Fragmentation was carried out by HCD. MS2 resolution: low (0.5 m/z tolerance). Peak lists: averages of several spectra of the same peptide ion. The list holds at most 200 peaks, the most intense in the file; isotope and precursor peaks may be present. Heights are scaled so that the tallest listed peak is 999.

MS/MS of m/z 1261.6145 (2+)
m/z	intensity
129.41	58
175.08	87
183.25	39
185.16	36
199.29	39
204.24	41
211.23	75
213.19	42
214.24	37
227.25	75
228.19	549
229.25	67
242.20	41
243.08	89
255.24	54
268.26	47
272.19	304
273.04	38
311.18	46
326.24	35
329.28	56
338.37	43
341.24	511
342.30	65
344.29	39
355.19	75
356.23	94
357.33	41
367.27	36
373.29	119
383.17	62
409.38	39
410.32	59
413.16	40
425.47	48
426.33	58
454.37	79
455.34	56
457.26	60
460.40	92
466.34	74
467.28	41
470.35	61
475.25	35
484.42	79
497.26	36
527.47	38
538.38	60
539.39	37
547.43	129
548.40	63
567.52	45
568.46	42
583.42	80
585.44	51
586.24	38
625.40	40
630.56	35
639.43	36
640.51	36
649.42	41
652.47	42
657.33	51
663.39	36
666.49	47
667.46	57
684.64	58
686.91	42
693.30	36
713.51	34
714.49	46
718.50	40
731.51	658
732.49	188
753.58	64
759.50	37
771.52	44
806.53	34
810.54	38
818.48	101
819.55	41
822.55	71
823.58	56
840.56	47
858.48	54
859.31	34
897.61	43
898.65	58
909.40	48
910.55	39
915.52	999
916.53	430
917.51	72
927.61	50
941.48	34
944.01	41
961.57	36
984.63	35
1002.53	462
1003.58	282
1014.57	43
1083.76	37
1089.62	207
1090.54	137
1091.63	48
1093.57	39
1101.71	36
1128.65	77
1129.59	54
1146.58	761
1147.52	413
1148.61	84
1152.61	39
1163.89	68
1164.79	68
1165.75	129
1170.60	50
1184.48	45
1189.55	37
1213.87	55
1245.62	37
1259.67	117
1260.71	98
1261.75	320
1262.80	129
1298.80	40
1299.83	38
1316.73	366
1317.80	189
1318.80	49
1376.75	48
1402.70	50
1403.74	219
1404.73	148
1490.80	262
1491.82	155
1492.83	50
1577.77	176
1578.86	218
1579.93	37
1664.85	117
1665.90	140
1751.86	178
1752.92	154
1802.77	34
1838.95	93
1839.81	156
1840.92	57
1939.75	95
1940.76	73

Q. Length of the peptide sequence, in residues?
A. A total of 26 residues.

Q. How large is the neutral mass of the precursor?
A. M = (m/z − 1.00728) × 2 = 2521.214 Da.

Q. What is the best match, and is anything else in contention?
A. VQLLETSSSSSSGLGSSPSPSSSTPR [0.99]

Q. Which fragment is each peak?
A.
ion	m/z
y1	175.08
y2	272.19
y3	373.29
y4	460.40
y5	547.43
y7	731.51
y8	818.48
y9	915.52
y10	1002.53
y11	1089.62
y12	1146.58
y14	1316.73
y15	1403.74
y16	1490.80
y17	1577.77
y18	1664.85
y19	1751.86
y20	1838.95
y21	1939.75
b2	228.19
b3	341.24
b4	454.37
b5	583.42
b7	771.52
b8	858.48
b14	1376.75
y2-NH3	255.24
y3-NH3	356.23
y7-NH3	714.49
y12-H2O	1128.65
b2-NH3	211.23
b6-H2O	666.49
b6-NH3	667.46
b8-H2O	840.56
b9-H2O	927.61
b10-H2O	1014.57
b12-NH3	1189.55
b13-H2O	1245.62
a4	426.33
y7 isotope	732.49
y8 isotope	819.55
b8 isotope	859.31
y9 isotope	916.53
y10 isotope	1003.58
y11 isotope	1090.54
y12 isotope	1147.52
y14 isotope	1317.80
y15 isotope	1404.73
y16 isotope	1491.82
y18 isotope	1665.90
y19 isotope	1752.92
y21 isotope	1940.76